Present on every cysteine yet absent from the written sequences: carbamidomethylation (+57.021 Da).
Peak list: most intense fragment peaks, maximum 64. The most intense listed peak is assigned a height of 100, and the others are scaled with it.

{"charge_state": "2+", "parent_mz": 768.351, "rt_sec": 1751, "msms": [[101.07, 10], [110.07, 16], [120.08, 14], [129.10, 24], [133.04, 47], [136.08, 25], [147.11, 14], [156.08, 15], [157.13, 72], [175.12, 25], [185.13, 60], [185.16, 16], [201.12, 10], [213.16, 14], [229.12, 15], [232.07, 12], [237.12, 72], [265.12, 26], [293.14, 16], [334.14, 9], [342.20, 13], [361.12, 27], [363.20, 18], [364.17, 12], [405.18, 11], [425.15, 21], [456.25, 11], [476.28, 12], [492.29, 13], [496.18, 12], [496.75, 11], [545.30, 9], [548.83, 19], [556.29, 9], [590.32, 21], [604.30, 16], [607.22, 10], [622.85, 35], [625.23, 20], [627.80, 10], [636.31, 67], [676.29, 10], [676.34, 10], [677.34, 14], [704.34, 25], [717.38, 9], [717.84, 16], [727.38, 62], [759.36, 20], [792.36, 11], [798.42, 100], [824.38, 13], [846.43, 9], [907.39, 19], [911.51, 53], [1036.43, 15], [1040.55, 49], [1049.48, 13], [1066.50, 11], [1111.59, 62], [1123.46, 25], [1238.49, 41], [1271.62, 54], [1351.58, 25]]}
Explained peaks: 156.08 [y1], 293.14 [y2], 364.17 [y3], 677.34 [y6], 792.36 [y7], 907.39 [y8], 1036.43 [y9], 1123.46 [y10], 1238.49 [y11], 1351.58 [y12], 676.29 [y12^2+], 185.13 [b2], 157.13 [a2], 342.20 [internal ILD], 110.07 [immonium H]
Peptide call: AILDSEDDAELAHH [0.99]
Explained intensity: 23%
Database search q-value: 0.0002
Order not fixed by the main ion series: A1-I2, A9-L11

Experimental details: Cleaved with trypsin. Acquisition: HCD on Orbitrap Exploris 480.